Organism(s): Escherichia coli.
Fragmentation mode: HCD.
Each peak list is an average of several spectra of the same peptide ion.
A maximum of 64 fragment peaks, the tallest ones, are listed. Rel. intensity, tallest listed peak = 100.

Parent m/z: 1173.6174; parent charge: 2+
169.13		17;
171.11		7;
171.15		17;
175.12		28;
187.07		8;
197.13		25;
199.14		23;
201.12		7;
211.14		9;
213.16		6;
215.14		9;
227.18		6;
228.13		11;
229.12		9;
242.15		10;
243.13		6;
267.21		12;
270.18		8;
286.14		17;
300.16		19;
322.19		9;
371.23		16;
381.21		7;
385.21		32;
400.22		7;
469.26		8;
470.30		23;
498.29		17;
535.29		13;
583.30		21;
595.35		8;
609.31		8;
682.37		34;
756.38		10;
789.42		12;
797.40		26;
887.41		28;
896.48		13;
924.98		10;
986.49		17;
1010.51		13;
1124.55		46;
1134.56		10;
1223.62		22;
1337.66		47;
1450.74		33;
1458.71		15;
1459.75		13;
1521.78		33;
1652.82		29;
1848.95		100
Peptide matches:
- VVEGLPVMALNVNNVDVNFFR | 99%
Modifications: none; Elemental formula: C106H168N28O30S; Share of listed intensity explained: 72%; Taxon: Escherichia coli
Annotation:
169.13		17 [int(PV-CO)];
171.11		7 [int(GL)];
171.15		17 [a2];
175.12		28 [y1];
187.07		8 [int(EG)];
197.13		25 [int(PV)];
199.14		23 [b2];
201.12		7 [int(VE-CO)];
211.14		9 [int(LP)];
213.16		6 [none];
215.14		9 [none];
227.18		6 [none];
228.13		11 [int(LN)];
229.12		9 [int(VE)];
242.15		10 [none];
243.13		6 [none];
267.21		12 [none];
270.18		8 [none];
286.14		17 [int(VEG)];
300.16		19 [int(EGL)];
322.19		9 [y2];
371.23		16 [none];
381.21		7 [none];
385.21		32 [b4];
400.22		7 [none];
469.26		8 [y3];
470.30		23 [a5];
498.29		17 [b5];
535.29		13 [none];
583.30		21 [y4];
595.35		8 [b6];
609.31		8 [none];
682.37		34 [y5];
756.38		10 [none];
789.42		12 [none];
797.40		26 [y6];
887.41		28 [none];
896.48		13 [none];
924.98		10 [y16²⁺];
986.49		17 [none];
1010.51		13 [y8];
1124.55		46 [y9];
1134.56		10 [none];
1223.62		22 [y10];
1337.66		47 [y11];
1450.74		33 [none];
1458.71		15 [none];
1459.75		13 [none];
1521.78		33 [y13];
1652.82		29 [y14];
1848.95		100 [y16]